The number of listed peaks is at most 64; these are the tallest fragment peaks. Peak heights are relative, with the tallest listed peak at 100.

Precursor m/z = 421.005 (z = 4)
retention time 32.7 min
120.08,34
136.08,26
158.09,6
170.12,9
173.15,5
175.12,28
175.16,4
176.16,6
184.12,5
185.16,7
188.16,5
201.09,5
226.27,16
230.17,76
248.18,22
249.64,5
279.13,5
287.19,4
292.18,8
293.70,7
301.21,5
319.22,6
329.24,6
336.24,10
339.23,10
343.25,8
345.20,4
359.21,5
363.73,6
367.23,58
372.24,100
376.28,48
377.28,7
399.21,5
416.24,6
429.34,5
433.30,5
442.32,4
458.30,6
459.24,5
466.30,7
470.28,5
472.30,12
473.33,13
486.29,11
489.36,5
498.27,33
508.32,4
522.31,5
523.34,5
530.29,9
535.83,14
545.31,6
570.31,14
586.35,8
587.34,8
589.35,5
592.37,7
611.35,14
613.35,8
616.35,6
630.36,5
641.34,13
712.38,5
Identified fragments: 158.09 y1-NH3 | 175.12 y1 | 184.12 b1 2+ | 230.17 tag ion | 249.64 b2 2+ | 339.23 a1 | 363.73 y4-NH3 2+ | 367.23 b1 | 372.24 y4 2+ | 470.28 a2 | 486.29 y6 2+ | 498.27 b2 | 535.83 y7 2+ | 592.37 y8 2+ | 611.35 b3
Peptide call: [+229.1629]-HMLVLDPNK[+229.1629]R
Posterior probability: 99%
Mods: a TMT 6/10/11-plex tag on the N-terminus and a TMT 6/10/11-plex tag on K9 | Molecular formula: C69[13C]8H131N19[15N]2O18S | Theoretical neutral mass: 1679.9911 Da | Matched intensity: 46% | From protein: Serine/threonine-protein kinase SIK3 (SIK3, Q9Y2K2) | Location: 296-305 | Organism: Homo sapiens | Neutral mass: 1679.991 Da

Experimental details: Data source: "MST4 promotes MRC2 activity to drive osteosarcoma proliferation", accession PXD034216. organism=Homo sapiens. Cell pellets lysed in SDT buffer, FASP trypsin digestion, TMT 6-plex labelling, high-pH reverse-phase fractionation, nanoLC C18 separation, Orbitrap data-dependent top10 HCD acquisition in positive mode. Sample conditions: strain: SaOS-2; material: osteosarcoma cells; tmt mix: MST4 overexpression and empty vector control, three replicates each. Protease: trypsin. Mass spectrometer Orbitrap Fusion, fragmentation HCD.